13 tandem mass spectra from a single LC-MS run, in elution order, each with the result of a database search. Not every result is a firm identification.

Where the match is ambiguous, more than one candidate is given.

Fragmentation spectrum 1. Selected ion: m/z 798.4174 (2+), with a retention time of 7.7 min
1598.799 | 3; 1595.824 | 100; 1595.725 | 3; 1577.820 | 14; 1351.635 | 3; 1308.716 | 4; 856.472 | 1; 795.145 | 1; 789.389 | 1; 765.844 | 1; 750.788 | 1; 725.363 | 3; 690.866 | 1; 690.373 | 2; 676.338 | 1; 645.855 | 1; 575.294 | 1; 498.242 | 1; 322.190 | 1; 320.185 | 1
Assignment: ESAPVHTPHGTVHVK [tentative]
Fragment ions: 498.242 is b10-H2O 2+; 645.855 is y12-H2O 2+; 690.373 is y13 2+; 725.363 is b14 2+; 856.472 is y8-H2O; 1308.716 is y12; 1595.824 is parent

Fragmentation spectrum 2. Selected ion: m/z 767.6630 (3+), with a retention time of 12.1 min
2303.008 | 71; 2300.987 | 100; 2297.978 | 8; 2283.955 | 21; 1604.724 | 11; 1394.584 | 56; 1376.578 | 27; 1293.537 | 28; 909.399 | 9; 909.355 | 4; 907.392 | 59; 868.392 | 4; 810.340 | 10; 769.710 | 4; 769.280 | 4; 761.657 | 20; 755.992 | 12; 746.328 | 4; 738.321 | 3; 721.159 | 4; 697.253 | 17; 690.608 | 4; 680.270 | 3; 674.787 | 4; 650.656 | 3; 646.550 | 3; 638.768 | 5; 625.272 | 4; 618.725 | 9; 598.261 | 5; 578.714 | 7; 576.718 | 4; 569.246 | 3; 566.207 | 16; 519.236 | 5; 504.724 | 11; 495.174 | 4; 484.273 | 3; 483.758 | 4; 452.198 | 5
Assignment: EGADVNHQNAAGETPLMAC[Carbamidomethyl]C[Carbamidomethyl]R [good]
Modified residues: carbamidomethylation on C19 and carbamidomethylation on C20; Precursor mass error: -2.6 ppm; Bond coverage: 7 of 20; Protein match: Ankyrin (Amuc_1548, B2ULI2); Order not fixed by the main ion series: E1-G12, C19-R21
Fragment ions: 495.174 is y3; 504.724 is y8 2+; 566.207 is y4; 569.246 is y9 2+; 638.768 is b13-NH3 2+; 697.253 is y5; 746.328 is b15 2+; 761.657 is parent-H2O 3+; 810.340 is y6; 868.392 is b17 2+; 907.392 is y7; 1293.537 is b13; 1376.578 is b14-H2O; 1394.584 is b14; 1604.724 is b16; 2300.987 is parent

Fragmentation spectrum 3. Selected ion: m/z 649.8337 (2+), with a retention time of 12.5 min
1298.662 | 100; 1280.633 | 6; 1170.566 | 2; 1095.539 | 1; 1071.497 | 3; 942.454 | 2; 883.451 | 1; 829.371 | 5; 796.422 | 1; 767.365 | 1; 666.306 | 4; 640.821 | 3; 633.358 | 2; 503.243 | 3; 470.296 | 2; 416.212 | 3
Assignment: KVELYYSPDGK [firm]
Modified residues: none; Precursor mass error: -2.0 ppm; Bond coverage: 8 of 10; Protein match: Putative beta-lactamase-inhibitor-like PepSY-like domain-containing protein (Amuc_0895, B2UQJ3); Order not fixed by the main ion series: P8-D9, G10-K11
Fragment ions: 416.212 is y4; 470.296 is b4; 503.243 is y5; 633.358 is b5; 640.821 is parent-H2O 2+; 666.306 is y6; 796.422 is b6; 829.371 is y7; 883.451 is b7; 942.454 is y8; 1071.497 is y9; 1095.539 is b9; 1170.566 is y10; 1298.662 is parent

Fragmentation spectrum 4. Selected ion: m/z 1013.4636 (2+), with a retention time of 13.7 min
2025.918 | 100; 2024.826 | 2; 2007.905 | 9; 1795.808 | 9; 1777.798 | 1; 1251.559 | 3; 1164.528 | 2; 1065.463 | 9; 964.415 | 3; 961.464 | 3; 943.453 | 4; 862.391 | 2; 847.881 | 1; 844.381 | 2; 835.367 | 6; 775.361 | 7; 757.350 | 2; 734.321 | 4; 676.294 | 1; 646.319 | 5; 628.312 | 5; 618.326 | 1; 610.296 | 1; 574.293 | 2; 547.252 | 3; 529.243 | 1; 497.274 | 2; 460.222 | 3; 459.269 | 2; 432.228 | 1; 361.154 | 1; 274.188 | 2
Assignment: VMTGASVESVTETC[Carbamidomethyl]DGQVR [firm]
Modified residues: carbamidomethylation on C14; Precursor mass error: -0.8 ppm; Bond coverage: 14 of 18; Protein match: Dihydrolipoyl dehydrogenase (Amuc_1689, B2UM63); Order not fixed by the main ion series: V1-M2, G4-A5, G16-Q17, V18-R19
Fragment ions: 274.188 is y2; 361.154 is int MTGA; 432.228 is a5; 459.269 is y4; 460.222 is b5; 529.243 is b6-H2O; 547.252 is b6; 574.293 is y5; 618.326 is a7; 628.312 is b7-H2O; 646.319 is b7; 734.321 is y6; 757.350 is b8-H2O; 775.361 is b8; 835.367 is y7; 844.381 is b9-H2O; 847.881 is y16 2+; 862.391 is b9; 943.453 is b10-H2O; 961.464 is b10; 964.415 is y8; 1065.463 is y9; 1164.528 is y10; 1251.559 is y11; 1777.798 is y17-H2O; 1795.808 is y17; 2025.918 is parent

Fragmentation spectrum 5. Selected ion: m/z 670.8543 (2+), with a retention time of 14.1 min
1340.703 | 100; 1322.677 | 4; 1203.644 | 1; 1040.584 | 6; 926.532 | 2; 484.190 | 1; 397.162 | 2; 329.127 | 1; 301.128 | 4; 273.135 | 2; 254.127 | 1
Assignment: HYNSGLPNVIAR [good]
Modified residues: none; Precursor mass error: -4.2 ppm; Bond coverage: 3 of 11; Protein match: Aspartate carbamoyltransferase catalytic subunit (pyrB, B2ULR3); Order not fixed by the main ion series: S4-R12
Fragment ions: 273.135 is a2; 301.128 is b2; 397.162 is b3-H2O; 484.190 is b4-H2O; 926.532 is y9; 1040.584 is y10; 1203.644 is y11; 1340.703 is parent

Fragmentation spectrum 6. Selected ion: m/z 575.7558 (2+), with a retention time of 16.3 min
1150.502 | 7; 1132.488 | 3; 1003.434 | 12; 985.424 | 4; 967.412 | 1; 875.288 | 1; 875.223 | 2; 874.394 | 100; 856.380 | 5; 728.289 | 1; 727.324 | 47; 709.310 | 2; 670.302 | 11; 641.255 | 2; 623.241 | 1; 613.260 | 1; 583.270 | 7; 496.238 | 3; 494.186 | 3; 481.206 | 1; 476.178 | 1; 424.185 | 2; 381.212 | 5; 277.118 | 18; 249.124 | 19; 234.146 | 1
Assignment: FEFGSSDFSK [firm]
Modified residues: none; Precursor mass error: -0.7 ppm; Bond coverage: 8 of 9; Protein match: Thioredoxin domain-containing protein (Amuc_2057, B2UP96); Order not fixed by the main ion series: S9-K10
Fragment ions: 234.146 is y2; 249.124 is a2; 277.118 is b2; 381.212 is y3; 424.185 is b3; 481.206 is b4; 496.238 is y4; 583.270 is y5; 670.302 is y6; 709.310 is y7-H2O; 727.324 is y7; 856.380 is y8-H2O; 874.394 is y8; 985.424 is y9-H2O; 1003.434 is y9; 1150.502 is parent

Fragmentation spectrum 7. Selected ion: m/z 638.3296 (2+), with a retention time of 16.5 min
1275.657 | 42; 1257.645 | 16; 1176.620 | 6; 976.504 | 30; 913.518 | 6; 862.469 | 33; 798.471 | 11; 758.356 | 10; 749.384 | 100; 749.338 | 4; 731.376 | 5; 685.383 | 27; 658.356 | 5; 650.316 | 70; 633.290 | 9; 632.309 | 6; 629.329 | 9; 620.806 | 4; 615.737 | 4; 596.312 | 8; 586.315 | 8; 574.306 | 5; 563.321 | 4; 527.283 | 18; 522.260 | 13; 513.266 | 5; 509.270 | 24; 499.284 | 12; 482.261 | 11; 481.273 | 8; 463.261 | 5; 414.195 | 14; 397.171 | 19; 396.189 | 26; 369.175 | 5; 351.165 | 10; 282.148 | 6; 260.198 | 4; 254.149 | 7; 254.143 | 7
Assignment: EGINIVQDM[Oxidation]LK [firm]
Modified residues: oxidation on M9; Precursor mass error: -7.4 ppm; Bond coverage: 6 of 10; Protein match: Carboxyl-terminal protease (Amuc_1631, B2UM07); Order not fixed by the main ion series: E1-I3, D8-M9, L10-K11
Fragment ions: 260.198 is y2; 282.148 is b3-H2O; 396.189 is b4-H2O; 397.171 is b4-NH3; 414.195 is b4; 499.284 is a5; 509.270 is b5-H2O; 522.260 is y4; 527.283 is b5; 586.315 is y5-CH4SO; 629.329 is parent-H2O 2+; 632.309 is y5-H2O; 633.290 is y5-NH3; 650.316 is y5; 685.383 is y6-CH4SO; 731.376 is y6-H2O; 749.384 is y6; 798.471 is y7-CH4SO; 862.469 is y7; 976.504 is y8; 1275.657 is parent

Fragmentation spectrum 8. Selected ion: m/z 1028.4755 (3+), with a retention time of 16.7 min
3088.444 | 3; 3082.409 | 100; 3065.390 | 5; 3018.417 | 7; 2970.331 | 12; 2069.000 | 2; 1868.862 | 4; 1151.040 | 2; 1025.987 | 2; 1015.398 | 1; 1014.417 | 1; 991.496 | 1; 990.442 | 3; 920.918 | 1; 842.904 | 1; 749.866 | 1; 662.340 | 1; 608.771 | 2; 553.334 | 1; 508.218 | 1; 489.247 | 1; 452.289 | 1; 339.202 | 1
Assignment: IPQLTFENATHASSGEGGASISYM[Oxidation]QAQDR via the M+1 peak [good]
Modified residues: oxidation on M24; Bond coverage: 7 of 28; Order not fixed by the main ion series: I1-Q3, F6-A12, S13-A19, S20-I21, S22-Q25, A26-R29
Fragment ions: 339.202 is b3; 452.289 is b4; 489.247 is y4; 553.334 is b5; 662.340 is b12 2+; 1014.417 is y8; 1025.987 is b21-H2O 2+; 1151.040 is b23-H2O 2+; 1868.862 is b19; 2069.000 is b21; 3082.409 is parent

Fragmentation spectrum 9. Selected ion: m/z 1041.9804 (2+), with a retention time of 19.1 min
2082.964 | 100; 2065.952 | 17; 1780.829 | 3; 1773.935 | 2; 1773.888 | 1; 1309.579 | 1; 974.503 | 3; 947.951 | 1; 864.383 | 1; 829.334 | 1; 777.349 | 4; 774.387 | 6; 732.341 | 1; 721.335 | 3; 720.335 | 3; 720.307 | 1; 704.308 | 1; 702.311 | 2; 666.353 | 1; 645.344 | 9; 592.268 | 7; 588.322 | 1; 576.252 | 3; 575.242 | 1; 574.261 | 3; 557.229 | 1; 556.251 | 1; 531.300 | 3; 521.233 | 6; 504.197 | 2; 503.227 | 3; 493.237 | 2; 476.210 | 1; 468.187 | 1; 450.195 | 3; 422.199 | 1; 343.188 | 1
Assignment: TSNFAAQGSNMSLEGGGWIR [firm]
Modified residues: none; Precursor mass error: -6.1 ppm; Bond coverage: 13 of 19; Protein match: Uncharacterized protein (Amuc_1828, B2UN35); Order not fixed by the main ion series: T1-S2, N10-M11, S12-L13, G17-R20
Fragment ions: 422.199 is a4; 450.195 is b4; 493.237 is a5; 503.227 is b5-H2O; 521.233 is b5; 531.300 is y4; 574.261 is b6-H2O; 575.242 is b6-NH3; 588.322 is y5; 592.268 is b6; 645.344 is y6; 702.311 is b7-H2O; 720.335 is b7; 774.387 is y7; 777.349 is b8; 864.383 is b9; 947.951 is y18 2+; 974.503 is y9; 1309.579 is b13; 1780.829 is y17; 2082.964 is parent

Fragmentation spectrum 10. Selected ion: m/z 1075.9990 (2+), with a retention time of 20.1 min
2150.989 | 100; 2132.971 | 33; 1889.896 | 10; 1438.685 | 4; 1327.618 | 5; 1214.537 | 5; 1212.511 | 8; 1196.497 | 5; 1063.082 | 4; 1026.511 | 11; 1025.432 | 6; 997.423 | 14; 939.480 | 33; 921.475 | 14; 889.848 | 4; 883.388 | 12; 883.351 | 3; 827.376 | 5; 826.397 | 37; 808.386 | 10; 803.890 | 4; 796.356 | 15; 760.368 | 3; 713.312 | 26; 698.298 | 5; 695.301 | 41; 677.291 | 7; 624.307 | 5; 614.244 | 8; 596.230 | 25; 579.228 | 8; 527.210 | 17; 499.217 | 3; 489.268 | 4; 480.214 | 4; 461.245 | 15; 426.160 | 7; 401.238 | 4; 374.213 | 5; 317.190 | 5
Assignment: DFYTSVLLSQNSGDYSGAAR [firm]
Modified residues: none; Precursor mass error: -3.8 ppm; Bond coverage: 14 of 19; Protein match: Outer membrane autotransporter barrel domain protein (Amuc_1537, B2ULH1); Order not fixed by the main ion series: D1-Y3, G13-D14, A18-R20
Fragment ions: 317.190 is y3; 374.213 is y4; 401.238 is int TSVL; 426.160 is b3; 461.245 is y5; 499.217 is y10 2+; 527.210 is b4; 596.230 is b5-H2O; 614.244 is b5; 624.307 is y6; 695.301 is b6-H2O; 713.312 is b6; 760.368 is y15-H2O 2+; 796.356 is y8; 803.890 is y16-H2O 2+; 808.386 is b7-H2O; 826.397 is b7; 883.388 is y9; 921.475 is b8-H2O; 939.480 is b8; 997.423 is y10; 1026.511 is b9; 1212.511 is y12; 1438.685 is y14; 2150.989 is parent

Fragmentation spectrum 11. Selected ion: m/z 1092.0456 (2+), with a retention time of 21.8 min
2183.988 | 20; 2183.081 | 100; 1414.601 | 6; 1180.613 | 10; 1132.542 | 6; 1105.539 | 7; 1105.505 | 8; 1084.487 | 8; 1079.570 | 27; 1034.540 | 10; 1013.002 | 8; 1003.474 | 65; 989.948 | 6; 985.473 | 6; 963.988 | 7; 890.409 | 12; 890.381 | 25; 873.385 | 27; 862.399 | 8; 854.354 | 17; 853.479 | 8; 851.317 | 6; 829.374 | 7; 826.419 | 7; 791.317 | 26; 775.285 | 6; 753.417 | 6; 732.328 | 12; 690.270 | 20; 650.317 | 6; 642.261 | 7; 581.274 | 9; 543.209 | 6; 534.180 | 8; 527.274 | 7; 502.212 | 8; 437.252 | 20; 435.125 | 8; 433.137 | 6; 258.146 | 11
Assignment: SAVMDGETVITPETITTYVR [good]
Modified residues: none; Precursor mass error: -2.8 ppm; Bond coverage: 9 of 19; Order not fixed by the main ion series: S1-A2, M4-E7, P12-E13, T14-T17, Y18-R20
Fragment ions: 258.146 is b3; 433.137 is int MDGE; 437.252 is y3; 690.270 is b7; 791.317 is b8; 853.479 is y7; 862.399 is a9; 890.381 is b9; 985.473 is b10-H2O; 1003.474 is b10; 1013.002 is y18 2+; 1079.570 is y9; 1180.613 is y10; 2183.081 is parent

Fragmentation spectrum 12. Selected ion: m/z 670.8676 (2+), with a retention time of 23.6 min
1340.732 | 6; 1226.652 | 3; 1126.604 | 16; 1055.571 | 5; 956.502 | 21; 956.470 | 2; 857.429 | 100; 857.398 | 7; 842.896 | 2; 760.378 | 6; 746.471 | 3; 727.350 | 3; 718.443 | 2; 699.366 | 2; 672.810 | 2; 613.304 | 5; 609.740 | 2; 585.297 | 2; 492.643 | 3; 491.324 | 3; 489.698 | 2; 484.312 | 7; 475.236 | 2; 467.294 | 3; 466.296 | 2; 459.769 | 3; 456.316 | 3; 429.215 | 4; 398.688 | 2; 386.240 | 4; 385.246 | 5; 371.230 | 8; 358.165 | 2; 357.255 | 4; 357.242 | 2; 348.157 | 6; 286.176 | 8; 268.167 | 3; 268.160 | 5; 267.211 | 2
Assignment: ITAVVPFFGYAR [firm]
Modified residues: none; Precursor mass error: -6.1 ppm; Bond coverage: 6 of 11; Protein match: Ribose-phosphate pyrophosphokinase (prs, B2UL20); Order not fixed by the main ion series: I1-T2, F8-R12
Fragment ions: 268.167 is b3-H2O; 286.176 is b3; 371.230 is int TAVV; 385.246 is b4; 429.215 is y7 2+; 456.316 is a5; 466.296 is b5-H2O; 484.312 is b5; 613.304 is y5; 760.378 is y6; 857.429 is y7; 956.502 is y8; 1055.571 is y9; 1126.604 is y10; 1340.732 is parent

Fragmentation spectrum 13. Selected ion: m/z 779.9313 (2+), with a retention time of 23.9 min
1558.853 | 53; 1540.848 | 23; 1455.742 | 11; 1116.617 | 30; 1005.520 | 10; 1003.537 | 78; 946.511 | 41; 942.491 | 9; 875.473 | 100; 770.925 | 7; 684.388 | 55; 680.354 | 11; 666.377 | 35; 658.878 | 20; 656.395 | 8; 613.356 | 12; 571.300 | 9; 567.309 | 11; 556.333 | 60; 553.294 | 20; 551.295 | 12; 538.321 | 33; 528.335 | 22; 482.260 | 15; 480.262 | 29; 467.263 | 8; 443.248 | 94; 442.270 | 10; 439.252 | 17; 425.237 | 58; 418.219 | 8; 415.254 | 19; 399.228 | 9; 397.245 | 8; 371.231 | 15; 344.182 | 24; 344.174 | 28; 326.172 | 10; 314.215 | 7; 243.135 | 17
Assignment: LETVLGAPVQAFWK [firm]
Modified residues: none; Precursor mass error: -4.8 ppm; Bond coverage: 8 of 13; Protein match: GTP cyclohydrolase 1 type 2 homolog (Amuc_0007, B2UL65); Order not fixed by the main ion series: L1-E2, P8-Q10, F12-K14
Fragment ions: 243.135 is b2; 326.172 is b3-H2O; 344.182 is b3; 415.254 is a4; 425.237 is b4-H2O; 443.248 is b4; 480.262 is y3; 528.335 is a5; 538.321 is b5-H2O; 551.295 is y4; 556.333 is b5; 613.356 is b6; 656.395 is a7; 658.878 is y12 2+; 666.377 is b7-H2O; 684.388 is b7; 770.925 is parent-H2O 2+; 875.473 is y7; 946.511 is y8; 1003.537 is y9; 1116.617 is y10; 1558.853 is parent

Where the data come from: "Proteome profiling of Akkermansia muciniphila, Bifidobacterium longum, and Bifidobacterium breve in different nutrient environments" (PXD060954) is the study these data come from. The material is from Akkermansia muciniphila ATCC BAA-835. Cell pellets lysed in 8 M urea, reduced, FASP alkylation and trypsin digestion, C18 ZipTip desalting; nanoElute C18 (25 cm Aurora) separation on a timsTOF Pro in positive DDA-PASEF mode; spectral counting (NSAF) quantification. Recorded for this sample: strain: ATCC BAA-835; treatment: monoculture; medium: BHI base medium; material: cell pellet; time: 24 h. The protease used was trypsin. Note that the instrument was timsTOF Pro.